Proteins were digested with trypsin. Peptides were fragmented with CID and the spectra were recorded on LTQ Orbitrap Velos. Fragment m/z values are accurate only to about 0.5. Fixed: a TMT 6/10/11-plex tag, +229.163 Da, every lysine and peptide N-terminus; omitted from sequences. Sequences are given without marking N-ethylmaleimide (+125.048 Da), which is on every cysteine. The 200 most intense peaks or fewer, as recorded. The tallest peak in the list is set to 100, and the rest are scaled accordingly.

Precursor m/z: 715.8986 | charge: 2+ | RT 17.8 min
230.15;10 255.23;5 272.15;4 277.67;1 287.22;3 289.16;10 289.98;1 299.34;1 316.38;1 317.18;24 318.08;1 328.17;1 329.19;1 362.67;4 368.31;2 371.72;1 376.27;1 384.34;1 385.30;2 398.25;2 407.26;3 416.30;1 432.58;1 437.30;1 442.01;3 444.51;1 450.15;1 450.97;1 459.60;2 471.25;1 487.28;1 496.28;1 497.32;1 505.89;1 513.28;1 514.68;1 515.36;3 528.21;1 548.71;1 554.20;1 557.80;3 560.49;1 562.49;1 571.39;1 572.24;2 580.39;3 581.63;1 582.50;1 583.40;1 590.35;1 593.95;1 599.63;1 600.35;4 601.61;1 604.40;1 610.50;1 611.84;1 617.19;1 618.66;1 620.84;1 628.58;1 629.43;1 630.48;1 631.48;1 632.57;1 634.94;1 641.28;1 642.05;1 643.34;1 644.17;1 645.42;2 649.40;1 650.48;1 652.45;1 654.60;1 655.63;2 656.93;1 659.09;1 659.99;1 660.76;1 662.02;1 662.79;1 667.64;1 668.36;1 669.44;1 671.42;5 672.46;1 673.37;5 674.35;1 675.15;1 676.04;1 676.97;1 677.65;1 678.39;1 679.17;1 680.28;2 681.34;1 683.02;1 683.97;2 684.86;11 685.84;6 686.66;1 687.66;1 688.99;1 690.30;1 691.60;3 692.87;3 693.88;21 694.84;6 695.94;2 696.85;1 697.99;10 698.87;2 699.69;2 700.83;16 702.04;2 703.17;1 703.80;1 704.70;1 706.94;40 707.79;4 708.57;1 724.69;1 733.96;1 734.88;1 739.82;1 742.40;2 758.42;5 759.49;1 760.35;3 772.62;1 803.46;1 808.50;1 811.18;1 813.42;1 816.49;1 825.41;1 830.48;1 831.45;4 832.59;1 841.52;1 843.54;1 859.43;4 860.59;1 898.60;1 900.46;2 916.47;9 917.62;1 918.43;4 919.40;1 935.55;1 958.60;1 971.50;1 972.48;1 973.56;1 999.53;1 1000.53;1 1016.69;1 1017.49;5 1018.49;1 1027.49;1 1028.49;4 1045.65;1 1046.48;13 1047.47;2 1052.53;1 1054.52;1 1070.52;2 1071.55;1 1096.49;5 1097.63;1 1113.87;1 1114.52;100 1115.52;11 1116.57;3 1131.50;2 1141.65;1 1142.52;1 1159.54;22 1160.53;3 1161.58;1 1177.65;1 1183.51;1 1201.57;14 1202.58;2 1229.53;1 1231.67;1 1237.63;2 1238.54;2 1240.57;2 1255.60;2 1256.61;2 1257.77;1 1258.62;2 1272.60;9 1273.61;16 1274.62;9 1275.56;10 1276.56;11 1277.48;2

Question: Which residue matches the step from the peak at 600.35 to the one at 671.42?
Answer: The spacing comes out at 71.07. That corresponds to alanine (A), residue mass 71.04.

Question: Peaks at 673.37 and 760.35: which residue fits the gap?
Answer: The gap is 86.98, which matches serine (S), residue mass 87.03.

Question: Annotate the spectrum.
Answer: 272.15 y_2; 289.16 a_1; 317.18 b_1; 385.30 y_3; 515.36 b_3; 557.80 y_11 2+; 600.35 y_5; 671.42 y_6; 672.46 y_6 iso1; 673.37 b_5; 674.35 b_5 iso1; 706.94 prec-H2O 2+; 742.40 b_6-H2O; 758.42 y_7; 759.49 y_7 iso1; 760.35 b_6; 831.45 b_7; 832.59 b_7 iso1; 859.43 y_8; 860.59 y_8 iso1; 916.47 y_9; 917.62 y_9 iso1; 918.43 b_8; 919.40 b_8 iso1; 1017.49 y_10; 1018.49 y_10 iso1; 1028.49 b_9-H2O; 1046.48 b_9; 1047.47 b_9 iso1; 1096.49 y_11-H2O; 1097.63 y_11-H2O iso1; 1114.52 y_11; 1115.52 y_11 iso1; 1159.54 b_10; 1160.53 b_10 iso1; 1256.61 b_11; 1257.77 b_11 iso1

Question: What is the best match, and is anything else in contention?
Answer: SPTGTSASQLPR
Match confidence: very strong, 99%
Close rivals: -

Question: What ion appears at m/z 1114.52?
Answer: For m/z 1114.52, the assignment is y_11: the last 11 residues (PTGTSASQLPR), charge 1+.

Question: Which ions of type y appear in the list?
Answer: y2, y3, y5, y6, y7, y8, y9, y10 and y11.

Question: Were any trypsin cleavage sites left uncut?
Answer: No.